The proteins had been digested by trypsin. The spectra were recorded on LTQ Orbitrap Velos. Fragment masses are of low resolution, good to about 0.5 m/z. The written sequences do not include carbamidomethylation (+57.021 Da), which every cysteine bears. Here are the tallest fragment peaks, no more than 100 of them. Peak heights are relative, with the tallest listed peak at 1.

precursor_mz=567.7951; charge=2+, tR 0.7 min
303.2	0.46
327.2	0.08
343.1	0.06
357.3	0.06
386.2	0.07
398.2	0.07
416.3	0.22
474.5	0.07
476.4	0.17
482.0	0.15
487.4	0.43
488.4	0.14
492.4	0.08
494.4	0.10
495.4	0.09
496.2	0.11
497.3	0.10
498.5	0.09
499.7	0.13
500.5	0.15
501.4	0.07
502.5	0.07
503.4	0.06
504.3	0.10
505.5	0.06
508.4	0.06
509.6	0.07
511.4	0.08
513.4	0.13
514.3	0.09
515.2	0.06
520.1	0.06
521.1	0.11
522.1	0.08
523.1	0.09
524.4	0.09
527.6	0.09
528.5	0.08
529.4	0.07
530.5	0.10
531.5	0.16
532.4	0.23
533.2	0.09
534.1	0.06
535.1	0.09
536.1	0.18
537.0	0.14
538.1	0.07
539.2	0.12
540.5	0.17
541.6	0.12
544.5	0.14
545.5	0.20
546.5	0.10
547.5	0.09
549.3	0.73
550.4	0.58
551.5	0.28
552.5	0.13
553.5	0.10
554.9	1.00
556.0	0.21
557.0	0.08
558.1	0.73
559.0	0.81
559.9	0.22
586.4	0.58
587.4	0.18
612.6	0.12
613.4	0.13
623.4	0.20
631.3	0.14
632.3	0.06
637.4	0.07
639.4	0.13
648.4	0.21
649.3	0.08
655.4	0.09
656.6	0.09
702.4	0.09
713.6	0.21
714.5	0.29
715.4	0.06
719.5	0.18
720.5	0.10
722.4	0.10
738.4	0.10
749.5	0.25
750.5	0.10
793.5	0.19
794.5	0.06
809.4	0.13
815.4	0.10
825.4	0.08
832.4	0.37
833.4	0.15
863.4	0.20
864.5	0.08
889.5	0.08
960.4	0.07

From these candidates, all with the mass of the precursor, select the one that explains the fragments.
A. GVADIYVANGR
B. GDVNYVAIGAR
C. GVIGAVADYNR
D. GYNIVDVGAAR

GDVNYVAIGAR, option B.

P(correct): 99%
Peak identities:
mz,ion
303.2,y3
386.2,b4
398.2,y4-H2O
416.3,y4
482.0,y9++
487.4,y5
488.4,y5 M+1
549.3,b5
559.0,prec-H2O++
586.4,y6
587.4,y6 M+1
631.3,b6-NH3
632.3,b6-NH3 M+1
648.4,b6
649.3,b6 M+1
702.4,b7-NH3
719.5,b7
720.5,b7 M+1
749.5,y7
750.5,y7 M+1
815.4,b8-NH3
832.4,b8
833.4,b8 M+1
863.4,y8
864.5,y8 M+1
889.5,b9
960.4,b10